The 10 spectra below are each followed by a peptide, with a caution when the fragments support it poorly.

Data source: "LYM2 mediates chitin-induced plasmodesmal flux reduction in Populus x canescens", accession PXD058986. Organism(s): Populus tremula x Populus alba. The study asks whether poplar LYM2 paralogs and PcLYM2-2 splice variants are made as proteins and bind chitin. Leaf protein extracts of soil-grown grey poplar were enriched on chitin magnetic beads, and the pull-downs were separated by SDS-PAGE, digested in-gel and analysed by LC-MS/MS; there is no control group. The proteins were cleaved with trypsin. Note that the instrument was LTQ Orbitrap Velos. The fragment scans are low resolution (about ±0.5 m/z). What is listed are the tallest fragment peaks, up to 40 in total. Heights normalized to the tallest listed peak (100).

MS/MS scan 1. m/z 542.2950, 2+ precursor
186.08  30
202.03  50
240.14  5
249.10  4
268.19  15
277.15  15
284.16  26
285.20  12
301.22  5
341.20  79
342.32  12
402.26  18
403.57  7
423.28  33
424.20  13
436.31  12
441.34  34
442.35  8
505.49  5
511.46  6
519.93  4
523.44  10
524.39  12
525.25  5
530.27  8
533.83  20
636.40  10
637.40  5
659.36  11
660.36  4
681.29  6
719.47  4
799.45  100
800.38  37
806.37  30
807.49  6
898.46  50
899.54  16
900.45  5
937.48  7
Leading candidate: K[+57.0215]VYAEAFAK
Probability correct: 0.55
Lower-ranked matches: [+57.0215]-KVYAEAFAK - 0.35
Ions assigned (first sequence): 436.31 is y4, 636.40 is y6, 799.45 is y7, 898.46 is y8, 285.20 is b2, 719.47 is b6, 937.48 is b8, 268.19 is b2-NH3, 637.40 is y6 isotope, 800.38 is y7 isotope, 899.54 is y8 isotope

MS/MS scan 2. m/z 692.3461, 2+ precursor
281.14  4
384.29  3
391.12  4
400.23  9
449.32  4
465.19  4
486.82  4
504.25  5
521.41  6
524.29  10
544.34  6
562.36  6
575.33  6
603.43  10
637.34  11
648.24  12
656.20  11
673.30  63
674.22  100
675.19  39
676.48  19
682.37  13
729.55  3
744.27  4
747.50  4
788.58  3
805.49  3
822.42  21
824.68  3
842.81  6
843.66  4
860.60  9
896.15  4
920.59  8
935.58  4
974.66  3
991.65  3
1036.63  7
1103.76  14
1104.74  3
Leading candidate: SFLTLNALNEFD
Probability correct: 0.99
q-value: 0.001 | Order taken from the database: S1-L3, F11-D12
Ions assigned: 281.14 is y2, 524.29 is y4, 637.34 is y5, 822.42 is y7, 935.58 is y8, 1036.63 is y9, 449.32 is b4, 562.36 is b5, 676.48 is b6, 747.50 is b7, 860.60 is b8, 974.66 is b9, 1103.76 is b10, 805.49 is y7-NH3, 544.34 is b5-H2O, 729.55 is b7-H2O, 1104.74 is b10 isotope

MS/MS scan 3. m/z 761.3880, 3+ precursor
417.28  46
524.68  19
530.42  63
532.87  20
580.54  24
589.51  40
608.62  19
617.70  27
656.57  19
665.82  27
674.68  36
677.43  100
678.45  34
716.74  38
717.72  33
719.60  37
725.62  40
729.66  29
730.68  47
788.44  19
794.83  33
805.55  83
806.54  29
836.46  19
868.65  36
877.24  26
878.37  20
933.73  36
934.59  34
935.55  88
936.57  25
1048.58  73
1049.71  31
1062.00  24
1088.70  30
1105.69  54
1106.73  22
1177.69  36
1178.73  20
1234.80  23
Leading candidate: M[+15.9949]MWLIDELGIEGFRSE[+14.0157]VVK
Probability correct: 0.15
Lower-ranked matches: M[+15.9949]MWLIDELGIEGFR[+14.0157]SEVVK - 0.10; MM[+15.9949]WLIDELGIEGFR[+14.0157]SEVVK - 0.10
Ions assigned (first sequence): 532.87 is y9++, 1177.69 is y10, 589.51 is y10++, 1234.80 is y11, 617.70 is y11++, 1048.58 is b8, 1105.69 is b9, 580.54 is y10-H2O++, 788.44 is b6-H2O, 674.68 is y12++ or b11++, 935.55 is y8 or b7, 1049.71 is b8 isotope, 1106.73 is b9 isotope, 1178.73 is y10 isotope

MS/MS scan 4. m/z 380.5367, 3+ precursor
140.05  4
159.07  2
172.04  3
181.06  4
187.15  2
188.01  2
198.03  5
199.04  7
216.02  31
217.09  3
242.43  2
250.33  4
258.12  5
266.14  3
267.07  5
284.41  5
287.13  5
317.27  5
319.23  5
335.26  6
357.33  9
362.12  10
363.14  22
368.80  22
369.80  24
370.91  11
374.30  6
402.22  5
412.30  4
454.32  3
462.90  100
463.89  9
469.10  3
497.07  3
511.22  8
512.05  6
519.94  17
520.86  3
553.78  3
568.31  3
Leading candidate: TNWGIGH[+57.0215]GIK
Probability correct: 0.55
Lower-ranked matches: TNWGIGHGIK[+57.0215] - 0.10
Ions assigned (first sequence): 317.27 is y3, 511.22 is y4, 568.31 is y5, 369.80 is y7++, 462.90 is y8++, 519.94 is y9++, 216.02 is b2, 402.22 is b3, 412.30 is b7++, 198.03 is b2-H2O, 159.07 is imm W

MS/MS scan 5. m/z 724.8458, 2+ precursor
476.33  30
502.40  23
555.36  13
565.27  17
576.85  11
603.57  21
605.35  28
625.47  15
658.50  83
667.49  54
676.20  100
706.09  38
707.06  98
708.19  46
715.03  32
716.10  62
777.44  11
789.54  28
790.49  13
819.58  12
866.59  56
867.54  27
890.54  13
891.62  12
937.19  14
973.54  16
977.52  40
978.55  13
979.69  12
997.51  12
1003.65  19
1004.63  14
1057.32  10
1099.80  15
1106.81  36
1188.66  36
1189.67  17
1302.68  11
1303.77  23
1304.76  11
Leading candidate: NS[+27.9949]LESTLAETEAR
Probability correct: 0.65
Lower-ranked matches: [+27.9949]-NSLESTLAETEAR - 0.20
Ions assigned (first sequence): 476.33 is y4, 605.35 is y5, 789.54 is y7, 890.54 is y8, 977.52 is y9, 973.54 is b9, 716.10 is precursor-H2O++, 790.49 is y7 isotope, 978.55 is y9 isotope

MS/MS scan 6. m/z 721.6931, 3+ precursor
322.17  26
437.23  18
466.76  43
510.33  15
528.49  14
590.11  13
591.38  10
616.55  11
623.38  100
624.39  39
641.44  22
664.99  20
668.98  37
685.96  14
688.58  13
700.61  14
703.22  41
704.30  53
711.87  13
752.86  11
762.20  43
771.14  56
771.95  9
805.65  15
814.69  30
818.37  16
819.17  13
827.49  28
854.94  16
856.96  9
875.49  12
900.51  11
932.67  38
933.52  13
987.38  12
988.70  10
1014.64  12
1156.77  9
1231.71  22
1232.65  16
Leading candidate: ELN[+0.9840]GILSVC[+57.0215]DEPLVSVDFR
Probability correct: 0.80
Ions assigned: 322.17 is y2, 437.23 is y3, 623.38 is y5, 932.67 is y8, 466.76 is y8++, 668.98 is y11++, 762.20 is y13++, 528.49 is b5, 641.44 is b6, 827.49 is b8, 987.38 is b9, 1231.71 is b11, 616.55 is b11++, 664.99 is b12++, 771.14 is b14++, 814.69 is b15++, 510.33 is b5-H2O, 805.65 is b15-H2O++, 818.37 is y14++ or y7-NH3, 624.39 is y5 isotope, 933.52 is y8 isotope, 1232.65 is b11 isotope

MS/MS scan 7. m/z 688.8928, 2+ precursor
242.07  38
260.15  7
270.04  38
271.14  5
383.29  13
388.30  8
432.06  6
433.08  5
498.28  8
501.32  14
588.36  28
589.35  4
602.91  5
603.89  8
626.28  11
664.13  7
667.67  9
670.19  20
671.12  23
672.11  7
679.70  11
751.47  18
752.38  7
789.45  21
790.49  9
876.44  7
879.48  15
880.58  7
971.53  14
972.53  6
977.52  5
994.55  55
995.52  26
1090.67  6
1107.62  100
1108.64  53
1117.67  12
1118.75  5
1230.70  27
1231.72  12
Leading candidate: [+57.0215]-VLIDQYSLQIK
Probability correct: 0.65
Ions assigned: 260.15 is y2, 388.30 is y3, 501.32 is y4, 588.36 is y5, 751.47 is y6, 879.48 is y7, 994.55 is y8, 1107.62 is y9, 270.04 is b2, 383.29 is b3, 498.28 is b4, 626.28 is b5, 789.45 is b6, 876.44 is b7, 1117.67 is b9, 1230.70 is b10, 977.52 is y8-NH3, 1090.67 is y9-NH3, 971.53 is b8-H2O, 242.07 is a2 or y2-H2O, 679.70 is precursor-H2O++, 589.35 is y5 isotope, 752.38 is y6 isotope, 790.49 is b6 isotope, 880.58 is y7 isotope, 995.52 is y8 isotope, 1108.64 is y9 isotope, 1118.75 is b9 isotope, 1231.72 is b10 isotope

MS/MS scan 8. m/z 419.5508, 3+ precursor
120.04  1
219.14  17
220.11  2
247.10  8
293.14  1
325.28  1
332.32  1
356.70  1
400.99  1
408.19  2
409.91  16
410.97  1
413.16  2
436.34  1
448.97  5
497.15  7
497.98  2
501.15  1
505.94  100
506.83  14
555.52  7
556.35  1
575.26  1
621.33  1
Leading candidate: FVNALHQN[+0.9840]GQK
Probability correct: 0.90
Lower-ranked matches: FVNALHQ[+0.9840]NGQK - 0.05
Order taken from the database: A4-K11
Ions assigned (first sequence): 448.97 is y8++, 505.94 is y9++, 555.52 is y10++, 247.10 is b2, 219.14 is a2

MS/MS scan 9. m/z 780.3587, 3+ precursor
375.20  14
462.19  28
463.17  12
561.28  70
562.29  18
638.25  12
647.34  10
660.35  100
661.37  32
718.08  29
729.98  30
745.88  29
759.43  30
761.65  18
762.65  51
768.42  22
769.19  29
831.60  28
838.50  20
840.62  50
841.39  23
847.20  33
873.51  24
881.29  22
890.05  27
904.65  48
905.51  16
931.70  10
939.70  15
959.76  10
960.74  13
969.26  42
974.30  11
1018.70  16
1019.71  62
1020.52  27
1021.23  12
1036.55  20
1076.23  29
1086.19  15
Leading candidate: TSLTEDFSPESSYNVVVSAER, carrying a sodium ion in place of a proton (+21.982 Da) at an undetermined site
Probability correct: 0.90
Ions assigned: 375.20 is y3, 462.19 is y4, 561.28 is y5, 660.35 is y6, 759.43 is y7, 873.51 is y8, 1036.55 is y9, 729.98 is y13++, 847.20 is y15++, 904.65 is y16++, 969.26 is y17++, 1019.71 is y18++, 1076.23 is y19++, 647.34 is b6, 881.29 is b8, 840.62 is b15++, 890.05 is b16++, 939.70 is b17++, 1018.70 is b19++, 661.37 is y6 isotope

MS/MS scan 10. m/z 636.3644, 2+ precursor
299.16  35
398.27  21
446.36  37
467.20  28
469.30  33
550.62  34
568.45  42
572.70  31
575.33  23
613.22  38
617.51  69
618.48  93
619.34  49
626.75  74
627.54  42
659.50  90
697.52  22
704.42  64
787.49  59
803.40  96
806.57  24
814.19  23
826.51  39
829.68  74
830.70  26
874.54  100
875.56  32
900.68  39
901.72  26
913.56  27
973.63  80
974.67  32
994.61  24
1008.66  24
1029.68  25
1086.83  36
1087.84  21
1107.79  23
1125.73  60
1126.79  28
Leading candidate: [+57.0215]-GAIVAVEESIVK
Probability correct: 0.65
Ions assigned: 446.36 is y4, 575.33 is y5, 704.42 is y6, 803.40 is y7, 874.54 is y8, 973.63 is y9, 1086.83 is y10, 299.16 is b3, 398.27 is b4, 469.30 is b5, 568.45 is b6, 697.52 is b7, 826.51 is b8, 913.56 is b9, 1125.73 is b11, 1008.66 is b10-H2O, 1107.79 is b11-H2O, 875.56 is y8 isotope, 974.67 is y9 isotope, 1087.84 is y10 isotope, 1126.79 is b11 isotope